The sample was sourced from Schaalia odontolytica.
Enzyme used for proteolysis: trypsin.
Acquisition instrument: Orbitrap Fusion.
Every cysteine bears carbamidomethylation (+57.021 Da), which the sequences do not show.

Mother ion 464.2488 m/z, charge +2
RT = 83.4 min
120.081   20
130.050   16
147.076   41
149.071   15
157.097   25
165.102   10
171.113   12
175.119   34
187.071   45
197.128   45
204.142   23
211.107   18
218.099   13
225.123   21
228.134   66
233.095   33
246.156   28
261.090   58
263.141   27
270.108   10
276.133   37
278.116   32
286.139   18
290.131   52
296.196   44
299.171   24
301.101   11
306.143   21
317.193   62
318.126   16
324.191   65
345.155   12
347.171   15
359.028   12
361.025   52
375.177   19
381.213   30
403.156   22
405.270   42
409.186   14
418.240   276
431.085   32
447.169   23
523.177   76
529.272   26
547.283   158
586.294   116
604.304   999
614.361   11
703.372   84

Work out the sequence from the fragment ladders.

For precursor m/z 464.2488 and charge 2+: neutral mass 926.483 Da.

y ions: C-terminus first, starting mass water plus a proton (19.018):
y1 175.119: +156.101 = R
y2 246.156: +71.037 = A
y3 317.193: +71.037 = A
y4 418.240: +101.047 = T
y5 547.283: +129.043 = E
y6 604.304: +57.021 = G
y7 703.372: +99.068 = V
Step from the last y ion to MH+: 224.12 = unidentified residues

Take a proton (1.007) as the start and read the b series from the N-terminus:
b? 225.123: +224.116 = unidentified residues
b? 324.191: +99.068 = V
b? 381.213: +57.022 = G

That gives <224.116>VGETAAR; these steps do not settle the rest.

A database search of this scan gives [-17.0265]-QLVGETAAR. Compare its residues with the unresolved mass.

224.116 Da is [-17.0265]-QL, whose residues add up to 224.116.
Calculated mass 926.482 Da; observed 926.483 Da.

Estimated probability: 0.99
Fragment annotation:
604.304  y6
418.240  y4
547.283  y5
586.294  y6-H2O
703.372  y7
324.191  b3
317.193  y3
197.128  a2
187.071  internal GE
296.196  a3
175.119  y1
381.213  b4
246.156  y2
529.272  y5-H2O
157.097  internal VG
225.123  b2
286.139  internal VGE